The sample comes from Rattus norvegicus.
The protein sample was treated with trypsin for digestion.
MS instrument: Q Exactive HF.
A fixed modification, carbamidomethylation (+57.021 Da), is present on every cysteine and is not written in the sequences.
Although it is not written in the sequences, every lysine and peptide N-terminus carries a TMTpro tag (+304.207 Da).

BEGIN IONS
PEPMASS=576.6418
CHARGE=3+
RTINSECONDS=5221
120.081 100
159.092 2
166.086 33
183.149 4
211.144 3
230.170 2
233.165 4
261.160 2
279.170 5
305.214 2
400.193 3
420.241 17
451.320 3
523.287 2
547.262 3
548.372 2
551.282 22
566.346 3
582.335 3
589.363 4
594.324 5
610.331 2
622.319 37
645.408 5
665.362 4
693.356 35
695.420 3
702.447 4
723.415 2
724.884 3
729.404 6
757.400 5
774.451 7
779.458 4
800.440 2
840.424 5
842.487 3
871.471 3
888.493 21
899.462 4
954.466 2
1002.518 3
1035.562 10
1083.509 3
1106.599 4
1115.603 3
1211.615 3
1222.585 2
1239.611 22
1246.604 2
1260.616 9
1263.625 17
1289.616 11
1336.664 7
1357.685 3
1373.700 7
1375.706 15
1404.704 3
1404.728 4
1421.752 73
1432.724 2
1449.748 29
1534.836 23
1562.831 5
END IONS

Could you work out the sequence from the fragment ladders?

Precursor: m/z 576.6418; charge: 3+; neutral mass: 1726.904 Da.

y series read C-terminus first; origin at water plus a proton (19.018):
y1 166.086: +147.068 = F
y2 279.170: +113.084 = L/I
y ion 645.408: +366.238 = an unresolved gap
y ion 774.451: +129.043 = E
y ion 888.493: +114.042 = N
y ion 1035.562: +147.069 = F
y ion 1106.599: +71.037 = A
Subtract the last y ion from the whole peptide (MH+): 621.31 = a gap, perhaps M + W, after taking off the terminal +304.21

Stepping through the b ions from the N-terminus, beginning from a proton (1.007):
b1 420.241: +419.234 = D with the terminal +304.21
b2 551.282: +131.041 = M
b3 622.319: +71.037 = A
b4 693.356: +71.037 = A
b5 840.424: +147.068 = F
b6 954.466: +114.042 = N
b7 1083.509: +129.043 = E
b8 1239.611: +156.102 = R
b9 1336.664: +97.053 = P
b10 1449.748: +113.084 = L/I
b11 1562.831: +113.083 = L/I
Gap between the last b ion and the whole peptide (MH+, less water): 147.07 = F

Answer: the peptide is DMAAFNERPIIF, with calculated mass 1726.904 Da. The steps do not tell L from I, so the letters chosen there are not shown by the ladders.

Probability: 99%
Interpreted peaks:
m/z 120.081: immonium F
m/z 1421.752: a10
m/z 622.319: b3
m/z 693.356: b4
m/z 166.086: y1
m/z 1449.748: b10
m/z 1534.836: a11
m/z 551.282: b2
m/z 1239.611: b8
m/z 888.493: y7
m/z 420.241: b1
m/z 1035.562: y8
m/z 1336.664: b9
m/z 774.451: y6
m/z 1562.831: b11
m/z 594.324: a3
m/z 645.408: y5
m/z 279.170: y2
m/z 840.424: b5
m/z 665.362: a4
m/z 183.149: internal-PI-CO
m/z 1106.599: y9
m/z 1083.509: b7
m/z 1211.615: a8
m/z 211.144: internal-PI
m/z 400.193: internal-NER
m/z 871.471: y7-NH3
m/z 547.262: internal-FNER
m/z 523.287: a2
m/z 1222.585: b8-NH3
m/z 954.466: b6
m/z 1432.724: b10-NH3
m/z 261.160: y2-H2O
m/z 305.214: tag ion